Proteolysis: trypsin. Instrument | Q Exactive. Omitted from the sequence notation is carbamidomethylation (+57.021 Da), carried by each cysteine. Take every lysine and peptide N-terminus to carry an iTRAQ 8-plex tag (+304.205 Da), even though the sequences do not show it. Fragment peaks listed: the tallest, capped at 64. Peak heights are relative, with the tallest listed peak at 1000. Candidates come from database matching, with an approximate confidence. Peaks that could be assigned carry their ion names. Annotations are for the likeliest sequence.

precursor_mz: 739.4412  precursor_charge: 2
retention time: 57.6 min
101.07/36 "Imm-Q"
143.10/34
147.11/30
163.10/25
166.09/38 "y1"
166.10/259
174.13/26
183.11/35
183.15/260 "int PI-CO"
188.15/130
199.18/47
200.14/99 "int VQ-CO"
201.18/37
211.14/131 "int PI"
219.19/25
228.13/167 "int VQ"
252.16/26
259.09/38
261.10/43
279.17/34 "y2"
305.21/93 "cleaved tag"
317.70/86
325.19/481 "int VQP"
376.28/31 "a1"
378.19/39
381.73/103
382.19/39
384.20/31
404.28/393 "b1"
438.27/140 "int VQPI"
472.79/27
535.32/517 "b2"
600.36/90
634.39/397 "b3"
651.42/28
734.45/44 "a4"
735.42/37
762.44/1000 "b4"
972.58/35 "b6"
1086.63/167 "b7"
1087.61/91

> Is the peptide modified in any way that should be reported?
Negative.

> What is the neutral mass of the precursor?
Neutral mass = 2 × (m/z − 1.00728) = 1476.868 Da.

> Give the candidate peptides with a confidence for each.
VMVQPINLIF
Posterior probability: 0.99

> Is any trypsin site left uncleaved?
None.